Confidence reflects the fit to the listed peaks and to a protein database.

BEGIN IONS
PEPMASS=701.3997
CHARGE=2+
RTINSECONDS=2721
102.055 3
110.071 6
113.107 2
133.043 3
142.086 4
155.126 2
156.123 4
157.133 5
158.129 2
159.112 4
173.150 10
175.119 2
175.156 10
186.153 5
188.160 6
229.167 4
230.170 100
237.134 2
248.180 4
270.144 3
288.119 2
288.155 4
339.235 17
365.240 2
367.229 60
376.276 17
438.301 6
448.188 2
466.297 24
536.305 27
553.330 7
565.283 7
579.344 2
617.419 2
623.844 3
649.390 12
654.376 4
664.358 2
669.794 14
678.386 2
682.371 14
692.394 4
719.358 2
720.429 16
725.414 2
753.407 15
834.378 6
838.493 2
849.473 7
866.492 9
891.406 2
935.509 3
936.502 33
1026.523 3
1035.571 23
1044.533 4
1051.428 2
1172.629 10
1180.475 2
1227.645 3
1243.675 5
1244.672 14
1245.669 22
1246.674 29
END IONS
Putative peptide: (+229.16)-HVSEAIC(+57.02)K(+229.16), probability 99%
Molecular formula: C55[13C]8H106N14[15N]2O17S; Calculated monoisotopic mass: 1400.7852 Da; Share of listed intensity explained: 66%; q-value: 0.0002; Precursor neutral mass: 1400.785 Da; Residues whose order the peaks leave open: none
Assignments: Imm-E = 102.055; Imm-H = 110.071; Imm-C(cam) = 133.043; intact tag = 230.170; int. SEA = 288.119; a1 = 339.235; b1 = 367.229; y1 = 376.276; a2 = 438.301; b2 = 466.297; y2 = 536.305; b3 = 553.330; y3 = 649.390; a4 = 654.376; b4-H2O = 664.358; b4 = 682.371; precursor-H2O++ = 692.394; y4 = 720.429; a5 = 725.414; b5 = 753.407; a6 = 838.493; y5 = 849.473; b6 = 866.492; y6 = 936.502; b7 = 1026.523; y7 = 1035.571

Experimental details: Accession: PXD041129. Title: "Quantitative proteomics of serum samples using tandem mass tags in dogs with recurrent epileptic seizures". Sampled organism(s): Canis lupus. Recorded for this sample: material: serum. Digestion: trypsin. Data acquired on Q Exactive.